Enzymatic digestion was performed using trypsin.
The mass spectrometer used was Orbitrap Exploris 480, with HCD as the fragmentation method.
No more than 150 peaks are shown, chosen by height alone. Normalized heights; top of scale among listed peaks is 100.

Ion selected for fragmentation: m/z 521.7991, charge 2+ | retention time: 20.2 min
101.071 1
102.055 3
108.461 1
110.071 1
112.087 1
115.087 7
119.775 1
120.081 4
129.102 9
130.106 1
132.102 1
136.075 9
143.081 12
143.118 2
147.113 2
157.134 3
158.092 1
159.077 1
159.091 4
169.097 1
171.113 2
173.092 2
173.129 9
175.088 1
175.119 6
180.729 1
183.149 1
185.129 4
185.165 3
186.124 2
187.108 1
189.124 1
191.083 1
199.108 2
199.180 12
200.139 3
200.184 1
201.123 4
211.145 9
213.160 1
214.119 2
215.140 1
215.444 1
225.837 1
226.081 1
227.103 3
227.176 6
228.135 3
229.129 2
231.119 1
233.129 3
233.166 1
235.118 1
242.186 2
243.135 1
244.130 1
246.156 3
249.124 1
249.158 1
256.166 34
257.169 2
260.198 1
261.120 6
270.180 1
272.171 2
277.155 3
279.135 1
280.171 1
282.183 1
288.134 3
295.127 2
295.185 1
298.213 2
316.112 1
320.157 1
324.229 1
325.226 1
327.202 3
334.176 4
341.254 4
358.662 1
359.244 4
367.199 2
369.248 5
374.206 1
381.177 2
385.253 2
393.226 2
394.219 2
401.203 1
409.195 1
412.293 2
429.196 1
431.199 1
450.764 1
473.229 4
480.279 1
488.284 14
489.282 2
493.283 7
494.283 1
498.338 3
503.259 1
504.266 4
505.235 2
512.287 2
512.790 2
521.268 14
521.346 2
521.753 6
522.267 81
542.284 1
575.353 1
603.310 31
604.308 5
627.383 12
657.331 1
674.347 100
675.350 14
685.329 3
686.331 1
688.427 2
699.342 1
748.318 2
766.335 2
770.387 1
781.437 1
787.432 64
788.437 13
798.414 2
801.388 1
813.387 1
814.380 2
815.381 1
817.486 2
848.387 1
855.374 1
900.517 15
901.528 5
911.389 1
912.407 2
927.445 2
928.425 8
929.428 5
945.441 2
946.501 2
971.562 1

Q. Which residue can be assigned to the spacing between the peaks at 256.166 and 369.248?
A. The two peaks differ by 113.082; this matches leucine or isoleucine (L/I), residue mass 113.084.

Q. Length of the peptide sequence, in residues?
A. The peptide has 10 residues.

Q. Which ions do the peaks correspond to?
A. 175.119 y1, 246.156 y2, 359.244 y3, 488.284 y4, 603.310 y5, 674.347 y6, 787.432 y7, 394.219 y7++, 900.517 y8, 450.764 y8++, 971.562 y9, 143.081 b2, 256.166 b3, 369.248 b4, 158.092 y1-NH3, 229.129 y2-NH3, 115.087 a2, 341.254 a4, 157.134 int(AL-CO), 185.129 int(AL), 199.180 int(LL-CO), 215.140 int(EI-CO), 227.176 int(LL), 243.135 int(EI), 298.213 int(ALL), 316.112 int(ADE), 429.196 int(LADE), 102.055 immonium E, 112.087 immonium R-NH3, 200.184 int(LL-CO) isotope, 257.169 b3 isotope, 604.308 y5 isotope, 675.350 y6 isotope, 788.437 y7 isotope, 901.528 y8 isotope

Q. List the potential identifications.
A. AALLADEIAR, probability 99%

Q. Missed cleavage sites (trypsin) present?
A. None present.